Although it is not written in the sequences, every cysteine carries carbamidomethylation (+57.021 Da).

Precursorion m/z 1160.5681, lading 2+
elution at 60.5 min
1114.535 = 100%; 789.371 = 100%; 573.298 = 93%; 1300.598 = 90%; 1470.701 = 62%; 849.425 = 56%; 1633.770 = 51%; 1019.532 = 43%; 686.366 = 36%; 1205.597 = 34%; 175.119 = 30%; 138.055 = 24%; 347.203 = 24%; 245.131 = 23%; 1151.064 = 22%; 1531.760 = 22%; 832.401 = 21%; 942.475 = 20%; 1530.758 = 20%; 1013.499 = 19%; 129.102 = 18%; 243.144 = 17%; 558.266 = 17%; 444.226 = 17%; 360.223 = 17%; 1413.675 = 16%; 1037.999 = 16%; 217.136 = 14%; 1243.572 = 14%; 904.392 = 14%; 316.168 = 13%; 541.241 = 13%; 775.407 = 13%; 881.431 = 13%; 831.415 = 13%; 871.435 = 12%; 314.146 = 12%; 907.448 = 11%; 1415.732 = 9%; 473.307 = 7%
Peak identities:
- y10, 1114.535
- y7, 789.371
- y5, 573.298
- y12, 1300.598
- y14, 1470.701
- b7, 849.425
- y15, 1633.770
- b9, 1019.532
- b6, 686.366
- b11, 1205.597
- y1, 175.119
- y3, 347.203
- b2, 245.131
- precursor-H2O²⁺, 1151.064
- b14 iso1, 1531.760
- b7-NH3, 832.401
- b14, 1530.758
- internal NK, 243.144
- b5, 558.266
- b4, 444.226
- y13, 1413.675
- y19²⁺, 1037.999
- a2, 217.136
- y11, 1243.572
- y8, 904.392
- b3, 316.168
- b5-NH3, 541.241
- y16²⁺, 881.431
- b7-H2O, 831.415
- internal AQN, 314.146
- b13, 1415.732
Interpretation: IMAQNKYGIGEPLDSEPETAR with an M+1 precursor (confidence 90%)
Mods: none
Chemical formula: C99H159N27O35S
Theoretical neutral mass: 2318.1213 Da
Source protein: Titin (TTN, Q8WZ42)
Residues: 17218-17238
Measured neutral mass: 2319.122 Da (M+1 peak)

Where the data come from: Source species: Homo sapiens. Experimental condition: method: strong cation exchange fractionation; extract: strong cation exchange peptide fraction; fraction: SCX fraction 5. The protein sample was treated with trypsin for digestion. The data were collected using HCD fragmentation.